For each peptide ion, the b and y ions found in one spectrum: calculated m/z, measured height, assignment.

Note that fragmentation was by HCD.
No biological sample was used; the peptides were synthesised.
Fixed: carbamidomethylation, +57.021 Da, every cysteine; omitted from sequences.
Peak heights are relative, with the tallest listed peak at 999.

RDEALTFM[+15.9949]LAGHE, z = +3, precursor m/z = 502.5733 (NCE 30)
148.060	709	y1
285.119	376	y2
337.152	116	y6²⁺
342.141	536	y3
343.677	159	b6²⁺
401.178	188	b3
410.687	203	y7²⁺
413.178	854	y4
472.215	622	b4
490.729	87	b8²⁺
526.262	999	y5
585.299	970	b5
673.297	782	y6
686.347	883	b6
820.366	261	y7
833.415	463	b7
921.413	72	y8
980.451	116	b8

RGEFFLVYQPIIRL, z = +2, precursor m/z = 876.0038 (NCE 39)
132.102	20	y1
214.130	70	b2
288.203	290	y2
343.172	360	b3
401.287	120	y3
425.235	200	b7²⁺
490.241	100	b4
506.766	90	b8²⁺
514.371	20	y4
570.795	40	b9²⁺
611.424	300	y5
619.322	60	b10²⁺
637.309	240	b5
739.482	110	y6
750.393	619	b6
810.456	130	b13²⁺
849.462	999	b7
902.546	320	y7
1001.614	390	y8
1012.525	460	b8
1114.698	230	y9
1140.584	679	b9
1237.636	30	b10
1261.767	160	y10
1350.720	130	b11
1408.835	160	y11
1463.805	100	b12
1537.878	70	y12
1594.899	150	y13

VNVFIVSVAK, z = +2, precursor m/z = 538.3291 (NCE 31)
147.113	40	y1
214.119	999	b2
218.150	90	y2
313.187	180	b3
317.218	50	y3
404.250	190	y4
503.319	270	y5
616.403	440	y6
763.471	629	y7
862.540	390	y8
976.583	180	y9

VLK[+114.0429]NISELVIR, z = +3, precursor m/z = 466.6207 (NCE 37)
175.119	719	y1
194.139	20	y3²⁺
213.160	240	b2
288.203	400	y2
387.271	719	y3
455.298	120	b3
500.355	999	y4
569.341	100	b4
593.351	30	y9²⁺
629.398	879	y5
682.425	60	b5
716.430	919	y6
829.514	200	y7
898.499	20	b7
943.557	240	y8

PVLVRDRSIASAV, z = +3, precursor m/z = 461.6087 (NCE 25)
118.086	300	y1
189.123	80	y2
197.128	40	b2
462.275	180	b8²⁺
518.817	10	b9²⁺
537.307	20	y10²⁺
554.335	60	b10²⁺
593.849	290	y11²⁺
597.851	420	b11²⁺
633.370	999	b12²⁺
643.383	160	y12²⁺

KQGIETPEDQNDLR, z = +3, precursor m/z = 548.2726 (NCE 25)
175.119	50	y1
257.161	20	b2
278.658	20	b5²⁺
288.203	210	y2
323.169	40	y5²⁺
329.182	50	b6²⁺
377.708	30	b7²⁺
380.683	80	y6²⁺
403.230	90	y3
427.266	80	b4
442.230	40	b8²⁺
493.731	999	y8²⁺
499.743	40	b9²⁺
517.273	260	y4
544.254	100	y9²⁺
556.309	240	b5
563.772	30	b10²⁺
645.331	160	y5
657.357	659	b6
678.307	10	b12²⁺
693.828	10	y12²⁺
760.358	290	y6
883.452	70	b8
889.401	90	y7
986.454	100	y8
998.479	30	b9

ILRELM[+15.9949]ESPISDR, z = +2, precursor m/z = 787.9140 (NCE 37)
175.119	999	y1
227.175	110	b2
290.146	40	y2
377.178	80	y3
383.277	190	b3
512.319	120	b4
587.315	220	y5
625.403	40	b5
674.347	410	y6
803.389	180	y7
901.481	40	b7
950.425	30	y8
988.513	80	b8
1192.551	30	y10
1400.709	30	b12

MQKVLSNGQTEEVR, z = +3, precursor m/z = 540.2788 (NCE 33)
175.119	150	y1
260.106	260	b2
274.187	290	y2
317.164	60	y5²⁺
344.197	20	b6²⁺
381.193	10	y6²⁺
388.201	50	b3
403.230	220	y3
429.729	80	b8²⁺
487.270	130	b4
493.758	20	b9²⁺
532.273	400	y4
600.354	120	b5
633.320	999	y5
680.365	150	y12²⁺
687.386	70	b6
761.379	120	y6
818.400	210	y7
858.450	60	b8
932.443	60	y8
1019.475	80	y9
1132.559	70	y10
1231.628	30	y11

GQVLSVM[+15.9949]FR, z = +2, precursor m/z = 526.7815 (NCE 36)
175.119	90	y1
186.087	999	b2
285.156	180	b3
322.187	40	y2
469.223	40	y3
568.291	70	y4
655.323	320	y5
768.407	270	y6
867.476	130	y7

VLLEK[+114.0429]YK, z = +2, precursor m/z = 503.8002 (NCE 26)
147.113	20	y1
213.160	480	b2
310.176	50	y2
326.244	40	b3
397.724	130	y5²⁺
454.266	80	y6²⁺
455.286	10	b4
552.314	140	y3
681.357	310	y4
697.424	10	b5
794.441	999	y5
907.525	160	y6

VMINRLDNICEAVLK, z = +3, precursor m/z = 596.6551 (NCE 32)
147.113	160	y1
231.116	190	b2
260.197	240	y2
359.265	60	y3
430.302	80	y4
559.345	60	y5
614.344	20	b5
719.376	240	y6
722.882	230	y12²⁺
779.424	999	y13²⁺
832.460	30	y7
842.455	60	b7
844.945	450	y14²⁺
946.503	50	y8
956.498	160	b8
1061.530	20	y9
1069.582	20	b9
1429.693	40	b12